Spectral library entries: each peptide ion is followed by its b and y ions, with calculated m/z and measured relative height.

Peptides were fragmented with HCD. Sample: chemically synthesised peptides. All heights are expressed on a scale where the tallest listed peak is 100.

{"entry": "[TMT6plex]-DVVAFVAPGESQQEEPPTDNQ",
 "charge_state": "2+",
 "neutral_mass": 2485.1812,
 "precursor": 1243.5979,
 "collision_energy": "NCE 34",
 "peaks": [[147.076, 2, "y1"], [261.119, 2, "y2"], [345.197, 7, "b1"], [376.146, 1, "y3"], [444.266, 11, "b2"], [543.334, 17, "b3"], [574.247, 11, "y5"], [614.371, 26, "b4"], [671.299, 100, "y6"], [761.440, 36, "b5"], [860.508, 37, "b6"], [931.545, 36, "b7"], [1085.619, 1, "b9"], [1214.662, 2, "b10"], [1555.651, 1, "y14"], [1686.854, 1, "b14"], [1815.896, 2, "b15"]]}

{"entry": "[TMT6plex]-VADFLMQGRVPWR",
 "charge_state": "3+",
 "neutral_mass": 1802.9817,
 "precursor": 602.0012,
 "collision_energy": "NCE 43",
 "peaks": [[175.119, 60, "y1"], [229.629, 2, "y3++"], [329.239, 16, "b1"], [361.198, 4, "y2"], [385.725, 2, "y6++"], [400.276, 10, "b2"], [449.754, 3, "y7++"], [458.251, 30, "y3"], [515.303, 100, "b3"], [557.319, 12, "y4"], [571.816, 3, "y9++"], [624.342, 14, "b9++"], [645.350, 27, "y10++"], [662.371, 51, "b4"], [673.876, 2, "b10++"], [702.864, 1, "y11++"], [722.403, 1, "b11++"], [738.382, 7, "y12++"], [770.442, 1, "y6"], [775.455, 23, "b5"], [815.442, 3, "b12++"], [906.496, 4, "b6"], [1091.576, 1, "b8"]]}

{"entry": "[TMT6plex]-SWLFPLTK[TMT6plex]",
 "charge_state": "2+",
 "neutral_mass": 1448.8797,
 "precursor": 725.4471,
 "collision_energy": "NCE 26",
 "peaks": [[317.202, 20, "b1"], [376.276, 13, "y1"], [417.768, 1, "y5++"], [477.323, 10, "y2"], [503.282, 22, "b2"], [616.366, 48, "b3"], [687.460, 100, "y4"], [763.434, 73, "b4"], [834.529, 36, "y5"], [860.487, 1, "b5"], [947.613, 12, "y6"], [973.571, 4, "b6"], [1074.619, 4, "b7"], [1133.692, 9, "y7"]]}

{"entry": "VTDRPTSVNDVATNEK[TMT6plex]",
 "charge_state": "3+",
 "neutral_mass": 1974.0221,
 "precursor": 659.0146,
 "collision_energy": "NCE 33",
 "peaks": [[376.276, 70, "y1"], [472.251, 10, "b4"], [485.751, 10, "b9++"], [505.318, 60, "y2"], [543.265, 100, "b10++"], [592.799, 20, "b11++"], [619.361, 70, "y3"], [670.352, 10, "b6"], [720.409, 100, "y4"], [757.384, 20, "b7"], [791.446, 70, "y5"], [856.452, 30, "b8"], [970.495, 10, "b9"], [1085.522, 90, "b10"], [1184.591, 10, "b11"], [1255.628, 10, "b12"]]}

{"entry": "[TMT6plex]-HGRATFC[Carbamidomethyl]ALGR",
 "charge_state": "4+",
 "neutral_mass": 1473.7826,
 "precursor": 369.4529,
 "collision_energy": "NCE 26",
 "peaks": [[173.116, 7, "y3++"], [175.119, 22, "y1"], [184.118, 3, "b1++"], [232.140, 73, "y2"], [251.484, 4, "b5+++"], [288.650, 2, "y5++"], [290.679, 2, "b3++"], [300.506, 1, "b6+++"], [326.198, 2, "b4++"], [345.224, 98, "y3"], [367.229, 2, "b1"], [376.722, 40, "b5++"], [416.262, 63, "y4"], [424.251, 2, "b2"], [450.256, 100, "b6++"], [530.271, 72, "b7++"], [565.790, 39, "b8++"], [576.292, 10, "y5"], [752.436, 2, "b5"]]}

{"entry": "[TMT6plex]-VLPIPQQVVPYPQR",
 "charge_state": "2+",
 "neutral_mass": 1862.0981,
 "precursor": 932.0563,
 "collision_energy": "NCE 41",
 "peaks": [[175.119, 14, "y1"], [329.239, 100, "b1"], [400.230, 13, "y3"], [442.323, 61, "b2"], [539.375, 13, "b3"], [563.294, 2, "y4"], [652.460, 25, "b4"], [660.346, 28, "y5"], [759.415, 9, "y6"], [858.483, 6, "y7"], [877.571, 3, "b6"], [986.542, 6, "y8"], [1005.629, 3, "b7"], [1104.698, 1, "b8"], [1114.600, 2, "y9"], [1211.653, 31, "y10"], [1324.737, 3, "y11"], [1421.790, 30, "y12"], [1534.874, 7, "y13"]]}

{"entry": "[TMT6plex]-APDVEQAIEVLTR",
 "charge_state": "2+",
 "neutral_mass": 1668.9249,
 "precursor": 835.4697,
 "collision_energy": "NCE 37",
 "peaks": [[175.119, 28, "y1"], [276.167, 6, "y2"], [301.207, 100, "b1"], [389.251, 7, "y3"], [398.260, 2, "b2"], [488.319, 28, "y4"], [513.287, 54, "b3"], [612.355, 15, "b4"], [617.362, 8, "y5"], [685.370, 5, "y12++"], [730.446, 8, "y6"], [741.398, 17, "b5"], [801.483, 12, "y7"], [869.457, 14, "b6"], [929.541, 20, "y8"], [940.494, 25, "b7"], [1053.578, 9, "b8"], [1058.584, 15, "y9"], [1157.652, 46, "y10"], [1182.620, 17, "b9"], [1272.679, 7, "y11"], [1281.689, 6, "b10"], [1369.732, 78, "y12"], [1394.773, 2, "b11"], [1495.821, 5, "b12"]]}

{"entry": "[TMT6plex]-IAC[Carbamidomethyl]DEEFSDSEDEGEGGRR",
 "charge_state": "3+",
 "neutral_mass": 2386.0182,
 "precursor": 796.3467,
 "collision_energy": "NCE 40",
 "peaks": [[166.114, 1, "y2++"], [175.119, 57, "y1"], [194.624, 1, "y3++"], [223.135, 25, "y4++"], [287.656, 5, "y5++"], [316.167, 30, "y6++"], [331.220, 2, "y2"], [343.254, 48, "b1"], [380.688, 48, "y7++"], [388.242, 2, "y3"], [414.291, 38, "b2"], [438.202, 9, "y8++"], [445.263, 11, "y4"], [502.723, 2, "y9++"], [546.239, 30, "y10++"], [574.322, 25, "b3"], [603.753, 1, "y11++"], [631.327, 9, "y6"], [647.269, 2, "y12++"], [689.349, 100, "b4"], [720.803, 5, "y13++"], [760.370, 12, "y7"], [785.324, 2, "y14++"], [818.392, 56, "b5"], [849.846, 5, "y15++"], [875.397, 5, "y8"], [947.434, 64, "b6"], [1004.439, 1, "y9"], [1022.893, 3, "y18++"], [1091.471, 7, "y10"], [1094.503, 9, "b7"], [1106.961, 1, "b18++"], [1181.535, 3, "b8"], [1206.498, 1, "y11"], [1293.530, 2, "y12"], [1296.562, 10, "b9"], [1627.663, 2, "b12"]]}

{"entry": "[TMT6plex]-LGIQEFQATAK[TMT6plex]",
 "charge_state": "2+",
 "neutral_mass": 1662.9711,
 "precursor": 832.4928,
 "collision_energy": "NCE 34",
 "peaks": [[343.254, 100, "b1"], [376.276, 88, "y1"], [400.276, 76, "b2"], [447.313, 72, "y2"], [513.360, 98, "b3"], [548.361, 69, "y3"], [619.398, 77, "y4"], [641.418, 58, "b4"], [747.456, 50, "y5"], [770.461, 91, "b5"], [894.525, 70, "y6"], [917.529, 44, "b6"], [1023.567, 41, "y7"], [1045.588, 57, "b7"], [1116.625, 42, "b8"], [1151.626, 53, "y8"], [1217.673, 27, "b9"], [1264.710, 11, "y9"], [1288.710, 20, "b10"], [1321.731, 63, "y10"]]}

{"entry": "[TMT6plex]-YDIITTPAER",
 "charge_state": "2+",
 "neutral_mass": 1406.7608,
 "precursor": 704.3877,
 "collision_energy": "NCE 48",
 "peaks": [[175.119, 55, "y1"], [304.162, 5, "y2"], [375.199, 1, "y3"], [393.234, 13, "b1"], [472.251, 16, "y4"], [508.260, 100, "b2"], [573.299, 2, "y5"], [621.345, 30, "b3"], [674.347, 3, "y6"], [734.429, 9, "b4"], [787.431, 2, "y7"], [835.476, 3, "b5"], [900.515, 6, "y8"], [1015.542, 1, "y9"]]}